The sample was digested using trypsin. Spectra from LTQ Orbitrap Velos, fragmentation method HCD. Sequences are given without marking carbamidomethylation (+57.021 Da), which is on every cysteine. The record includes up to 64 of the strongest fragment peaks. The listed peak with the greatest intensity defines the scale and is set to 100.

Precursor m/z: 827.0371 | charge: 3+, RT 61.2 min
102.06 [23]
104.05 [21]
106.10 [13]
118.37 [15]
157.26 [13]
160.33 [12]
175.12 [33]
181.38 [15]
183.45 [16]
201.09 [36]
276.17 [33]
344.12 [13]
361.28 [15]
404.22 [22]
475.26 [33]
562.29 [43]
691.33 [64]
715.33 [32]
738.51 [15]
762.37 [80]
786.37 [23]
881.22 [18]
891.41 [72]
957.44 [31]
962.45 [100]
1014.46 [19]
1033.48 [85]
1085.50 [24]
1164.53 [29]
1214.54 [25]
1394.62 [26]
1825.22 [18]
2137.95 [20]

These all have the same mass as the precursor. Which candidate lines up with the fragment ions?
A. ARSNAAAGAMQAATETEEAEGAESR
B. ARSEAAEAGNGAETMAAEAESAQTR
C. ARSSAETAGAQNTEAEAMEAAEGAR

B. A count of matched b and y ions gives 1 for A, 18 for B and 1 for C.

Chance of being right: 90%
Annotated peaks: y1 at 175.12, y2 at 276.17, y3 at 404.22, y4 at 475.26, y5 at 562.29, y6 at 691.33, y7 at 762.37, y8 at 891.41, y9 at 962.45, y10 at 1033.48, y11 at 1164.53, y13 at 1394.62, b7 at 715.33, b8 at 786.37, b10 at 957.44, b11 at 1014.46, b12 at 1085.50, b13 at 1214.54, internal-EA at 201.09, imm E at 102.06, imm M at 104.05